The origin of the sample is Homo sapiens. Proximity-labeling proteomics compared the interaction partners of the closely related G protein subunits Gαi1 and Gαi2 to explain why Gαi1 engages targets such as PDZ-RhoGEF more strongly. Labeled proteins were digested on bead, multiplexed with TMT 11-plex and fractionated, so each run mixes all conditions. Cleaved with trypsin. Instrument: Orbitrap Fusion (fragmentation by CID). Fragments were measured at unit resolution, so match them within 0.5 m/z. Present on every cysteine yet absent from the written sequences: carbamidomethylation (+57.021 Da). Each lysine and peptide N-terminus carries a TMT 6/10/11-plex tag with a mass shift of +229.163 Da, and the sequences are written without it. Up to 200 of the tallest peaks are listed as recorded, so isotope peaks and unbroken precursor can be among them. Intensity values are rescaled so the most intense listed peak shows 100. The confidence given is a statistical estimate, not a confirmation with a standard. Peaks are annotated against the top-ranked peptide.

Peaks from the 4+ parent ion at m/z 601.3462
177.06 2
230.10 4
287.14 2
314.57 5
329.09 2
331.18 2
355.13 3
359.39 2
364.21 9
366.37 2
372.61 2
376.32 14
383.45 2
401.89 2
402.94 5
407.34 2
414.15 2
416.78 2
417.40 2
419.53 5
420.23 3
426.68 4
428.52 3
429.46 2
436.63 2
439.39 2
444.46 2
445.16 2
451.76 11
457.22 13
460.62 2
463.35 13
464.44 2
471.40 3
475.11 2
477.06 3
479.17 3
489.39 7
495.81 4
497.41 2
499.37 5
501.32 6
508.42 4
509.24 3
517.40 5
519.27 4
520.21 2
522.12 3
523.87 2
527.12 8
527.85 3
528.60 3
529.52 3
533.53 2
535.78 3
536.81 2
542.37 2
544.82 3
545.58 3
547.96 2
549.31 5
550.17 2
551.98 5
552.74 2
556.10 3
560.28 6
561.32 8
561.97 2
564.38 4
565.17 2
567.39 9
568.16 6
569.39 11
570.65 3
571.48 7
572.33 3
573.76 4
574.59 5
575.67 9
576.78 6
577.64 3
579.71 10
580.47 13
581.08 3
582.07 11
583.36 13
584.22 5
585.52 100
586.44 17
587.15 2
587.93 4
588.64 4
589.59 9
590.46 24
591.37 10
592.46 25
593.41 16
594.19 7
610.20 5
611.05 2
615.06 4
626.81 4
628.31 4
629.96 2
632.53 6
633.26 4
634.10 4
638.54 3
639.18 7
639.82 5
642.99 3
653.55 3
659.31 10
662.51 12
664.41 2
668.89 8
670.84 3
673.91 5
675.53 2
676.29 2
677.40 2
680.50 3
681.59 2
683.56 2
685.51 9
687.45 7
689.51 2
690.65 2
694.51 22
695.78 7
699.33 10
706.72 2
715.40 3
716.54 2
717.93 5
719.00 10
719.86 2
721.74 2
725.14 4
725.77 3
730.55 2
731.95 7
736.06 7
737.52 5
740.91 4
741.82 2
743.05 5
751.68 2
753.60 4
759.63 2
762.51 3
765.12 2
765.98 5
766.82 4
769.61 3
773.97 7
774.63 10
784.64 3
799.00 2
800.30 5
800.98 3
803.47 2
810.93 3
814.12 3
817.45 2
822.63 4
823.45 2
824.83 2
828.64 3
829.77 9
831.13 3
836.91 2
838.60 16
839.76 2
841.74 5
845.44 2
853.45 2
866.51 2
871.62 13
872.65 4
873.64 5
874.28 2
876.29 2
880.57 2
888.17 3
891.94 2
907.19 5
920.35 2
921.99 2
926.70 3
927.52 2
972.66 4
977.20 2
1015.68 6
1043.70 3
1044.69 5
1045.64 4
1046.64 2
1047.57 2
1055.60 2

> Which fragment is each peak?
592.46,y12³⁺
590.46,y3
694.51,b8²⁺
838.60,y11²⁺
376.32,y1
463.35,b8³⁺ or b6-H2O²⁺
591.37,y3+i
699.33,a4
685.51,y4-H2O or b8-H2O²⁺
567.39,b11³⁺
364.21,b4²⁺
527.12,b2
489.39,y2
1015.68,y7
628.31,b3

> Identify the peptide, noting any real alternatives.
CHTVESSKPNTLTLK
Conf.: 99%

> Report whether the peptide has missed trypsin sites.
No site was missed.